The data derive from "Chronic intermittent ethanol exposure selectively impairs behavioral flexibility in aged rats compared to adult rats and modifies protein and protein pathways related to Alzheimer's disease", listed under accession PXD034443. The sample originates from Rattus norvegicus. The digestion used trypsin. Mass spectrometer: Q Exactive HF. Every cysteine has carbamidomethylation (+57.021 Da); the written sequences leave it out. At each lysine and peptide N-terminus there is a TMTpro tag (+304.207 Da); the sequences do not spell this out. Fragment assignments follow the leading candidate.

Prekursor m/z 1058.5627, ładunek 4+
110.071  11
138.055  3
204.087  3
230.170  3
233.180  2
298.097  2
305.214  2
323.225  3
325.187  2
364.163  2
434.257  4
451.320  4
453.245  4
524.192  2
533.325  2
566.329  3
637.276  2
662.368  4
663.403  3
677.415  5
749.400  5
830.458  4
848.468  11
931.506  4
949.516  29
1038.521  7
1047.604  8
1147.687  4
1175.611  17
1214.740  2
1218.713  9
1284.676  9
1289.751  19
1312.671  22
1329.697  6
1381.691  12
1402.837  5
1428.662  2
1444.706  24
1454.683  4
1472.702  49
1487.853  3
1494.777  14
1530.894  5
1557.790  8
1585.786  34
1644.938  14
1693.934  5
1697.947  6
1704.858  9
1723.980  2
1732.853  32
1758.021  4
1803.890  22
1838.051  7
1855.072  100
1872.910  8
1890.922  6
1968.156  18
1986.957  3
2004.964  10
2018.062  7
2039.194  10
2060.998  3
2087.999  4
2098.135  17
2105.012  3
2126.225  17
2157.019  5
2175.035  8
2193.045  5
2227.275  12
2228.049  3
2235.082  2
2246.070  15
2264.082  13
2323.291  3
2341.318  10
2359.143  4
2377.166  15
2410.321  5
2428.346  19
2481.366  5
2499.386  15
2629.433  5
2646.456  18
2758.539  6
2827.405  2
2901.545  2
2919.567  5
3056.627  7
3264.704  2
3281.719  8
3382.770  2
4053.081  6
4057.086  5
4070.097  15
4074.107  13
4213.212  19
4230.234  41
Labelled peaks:
- 451.320: y1 +K
- 677.415: y3 +PE
- 1218.713: y8
- 1289.751: y9 +A
- 1402.837: y10 +I
- 1530.894: y11 +Q
- 1644.938: y12 +N
- 1758.021: y13 +I
- 1855.072: y14 +P
- 1968.156: y15 +L
- 2039.194: y16 +A
- 2126.225: y17 +S
- 2227.275: y18 +T
- 2341.318: y19 +N
- 2428.346: y20 +S
- 2499.386: y21 +A
- 2646.456: y22 +F
- 2919.567: y24 +CI
- 3056.627: y25 +H
- 434.257: b1 +E
- 533.325: b2 +V
- 662.368: b3 +E
- 749.400: b4 +S
- 848.468: b5 +V
- 949.516: b6 +T
- 1175.611: b8 +PE
- 1312.671: b9 +H
- 1472.702: b10 +C
- 1585.786: b11 +I
- 1732.853: b12 +F
- 1803.890: b13 +A
- 1890.922: b14 +S
- 2004.964: b15 +N
- 2193.045: b17 +TS
- 2264.082: b18 +A
- 2377.166: b19 +L
- 1838.051: y14-NH3
- 2323.291: y19-H2O
- 2410.321: y20-H2O
- 2481.366: y21-H2O
- 2629.433: y22-NH3
- 2901.545: y24-H2O
- 3264.704: y27-H2O
- 830.458: b5-H2O
- 931.506: b6-H2O
- 1454.683: b10-H2O
- 1872.910: b14-H2O
- 1986.957: b15-H2O
- 2087.999: b16-H2O
- 2175.035: b17-H2O
- 2246.070: b18-H2O
- 2359.143: b19-H2O
- 1284.676: a9
- 1444.706: a10
- 1557.790: a11
- 1704.858: a12
- 298.097: int HC
- 325.187: int PIN
- 364.163: int PEH
- 453.245: int PINQ
- 524.192: int PEHC
- 566.329: int PINQI
- 637.276: int PEHCI
- 110.071: immonium H
- 305.214: tag ion
Top hit: EVESVTPEHCIFASNTSALPINQIAAVSQRPEK, probability 0.99
Calculated monoisotopic mass: 4230.2240 Da
Precursor error: -0.5 ppm
Matched intensity: 75%
Cleavages seen: 26 of 32
Taxon: Rattus norvegicus
Neutral mass: 4230.222 Da